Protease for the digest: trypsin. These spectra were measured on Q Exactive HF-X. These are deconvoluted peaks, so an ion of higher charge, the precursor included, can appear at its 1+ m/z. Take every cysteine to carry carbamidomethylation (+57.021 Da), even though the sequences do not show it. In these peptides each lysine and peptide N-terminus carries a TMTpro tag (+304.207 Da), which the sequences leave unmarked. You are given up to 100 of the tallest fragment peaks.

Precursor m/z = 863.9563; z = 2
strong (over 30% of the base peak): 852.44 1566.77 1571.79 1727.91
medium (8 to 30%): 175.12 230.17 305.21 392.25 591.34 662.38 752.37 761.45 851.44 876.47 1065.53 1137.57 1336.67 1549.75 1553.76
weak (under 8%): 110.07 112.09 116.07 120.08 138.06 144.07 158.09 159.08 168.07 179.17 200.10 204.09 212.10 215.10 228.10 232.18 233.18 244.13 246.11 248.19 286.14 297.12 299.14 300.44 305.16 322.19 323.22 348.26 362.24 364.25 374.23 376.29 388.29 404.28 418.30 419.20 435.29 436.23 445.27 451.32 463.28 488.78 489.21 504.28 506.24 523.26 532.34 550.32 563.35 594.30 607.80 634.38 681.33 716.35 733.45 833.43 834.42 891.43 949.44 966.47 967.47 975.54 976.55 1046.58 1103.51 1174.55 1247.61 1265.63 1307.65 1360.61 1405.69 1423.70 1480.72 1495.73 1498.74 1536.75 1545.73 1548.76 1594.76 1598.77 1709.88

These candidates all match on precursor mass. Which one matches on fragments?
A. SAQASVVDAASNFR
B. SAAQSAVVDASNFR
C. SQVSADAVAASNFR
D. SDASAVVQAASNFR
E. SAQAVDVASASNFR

Select E (SAQAVDVASASNFR). Matched b and y ions: 10 for A, 9 for B, 6 for C, 6 for D and 18 for E.

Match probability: 99%
What each peak is: 851.44 y8, 662.38 b4, 175.12 y1, 392.25 b1, 876.47 b6, 591.34 b3, 761.45 b5, 305.21 tag ion, 752.37 y7, 1065.53 y10, 463.28 b2, 1046.58 b8, 681.33 y6, 305.16 y2-NH3, 966.47 y9, 419.20 y3-NH3, 1247.61 y12-NH3, 158.09 y1-NH3, 949.44 y9-NH3, 594.30 y5, 523.26 y4, 322.19 y2, 120.08 Imm-F, 834.42 y8-NH3, 634.38 a4, 563.35 a3, 364.25 a1, 976.55 b7 M+1, 733.45 a5, 975.54 b7, 435.29 a2, 112.09 Imm-R-NH3, 228.10 int SAS-H2O, 506.24 y4-NH3, 246.11 int SAS, 436.23 y3, 833.43 y8-H2O, 445.27 b2-H2O